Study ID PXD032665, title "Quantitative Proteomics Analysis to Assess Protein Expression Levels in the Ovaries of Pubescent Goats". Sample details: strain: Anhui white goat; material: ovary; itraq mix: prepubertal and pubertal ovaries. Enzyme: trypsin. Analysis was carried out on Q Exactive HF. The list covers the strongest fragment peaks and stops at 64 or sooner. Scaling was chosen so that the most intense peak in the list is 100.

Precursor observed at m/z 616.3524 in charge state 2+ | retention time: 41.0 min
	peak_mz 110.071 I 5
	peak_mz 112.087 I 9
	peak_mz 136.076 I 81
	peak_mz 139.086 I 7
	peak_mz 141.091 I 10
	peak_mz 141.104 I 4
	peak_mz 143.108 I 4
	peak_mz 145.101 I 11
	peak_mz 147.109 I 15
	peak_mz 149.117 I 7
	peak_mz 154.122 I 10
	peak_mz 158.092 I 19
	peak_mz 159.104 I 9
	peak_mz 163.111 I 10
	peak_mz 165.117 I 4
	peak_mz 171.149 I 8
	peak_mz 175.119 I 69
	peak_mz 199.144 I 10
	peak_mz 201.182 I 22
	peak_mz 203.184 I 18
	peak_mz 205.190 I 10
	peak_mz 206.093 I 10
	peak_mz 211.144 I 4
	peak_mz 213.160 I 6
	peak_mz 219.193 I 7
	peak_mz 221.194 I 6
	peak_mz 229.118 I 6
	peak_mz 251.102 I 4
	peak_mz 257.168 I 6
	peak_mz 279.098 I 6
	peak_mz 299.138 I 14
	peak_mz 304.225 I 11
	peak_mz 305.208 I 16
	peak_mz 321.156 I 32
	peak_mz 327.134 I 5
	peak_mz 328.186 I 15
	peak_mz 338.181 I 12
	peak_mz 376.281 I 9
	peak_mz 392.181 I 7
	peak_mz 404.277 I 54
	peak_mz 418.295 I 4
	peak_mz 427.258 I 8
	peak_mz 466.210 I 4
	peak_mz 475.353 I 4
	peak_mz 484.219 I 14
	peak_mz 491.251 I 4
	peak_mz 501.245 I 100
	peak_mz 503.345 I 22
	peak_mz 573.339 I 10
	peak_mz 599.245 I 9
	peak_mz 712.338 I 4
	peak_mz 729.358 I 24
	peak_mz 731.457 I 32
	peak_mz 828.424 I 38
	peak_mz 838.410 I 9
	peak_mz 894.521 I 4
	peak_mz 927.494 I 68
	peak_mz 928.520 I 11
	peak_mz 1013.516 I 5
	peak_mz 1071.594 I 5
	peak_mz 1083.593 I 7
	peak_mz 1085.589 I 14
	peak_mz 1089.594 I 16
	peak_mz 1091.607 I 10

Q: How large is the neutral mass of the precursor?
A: The neutral mass is 1230.690 Da, from (m/z − 1.00728) × 2.

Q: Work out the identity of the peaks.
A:
112.087: imm R-NH3
136.076: imm Y
158.092: y_1-NH3
175.119: y_1
213.160: int VL
229.118: int LD
251.102: int DY-CO
279.098: int DY
299.138: int YY-CO
321.156: y_2-NH3
327.134: int YY
328.186: int VLD
338.181: y_2
376.281: a_1
392.181: int LDY
404.277: b_1
475.353: a_2
484.219: y_3-NH3
491.251: int VLDY
501.245: y_3
503.345: b_2
599.245: y_4-NH3
712.338: y_5-NH3
729.358: y_5
731.457: b_4
828.424: y_6
894.521: b_5

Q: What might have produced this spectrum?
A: (itraq8)-VVLDYYR (fairly high, 95%)

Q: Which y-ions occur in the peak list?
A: y1, y2, y3, y5 and y6.

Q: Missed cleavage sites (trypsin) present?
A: Count: 0.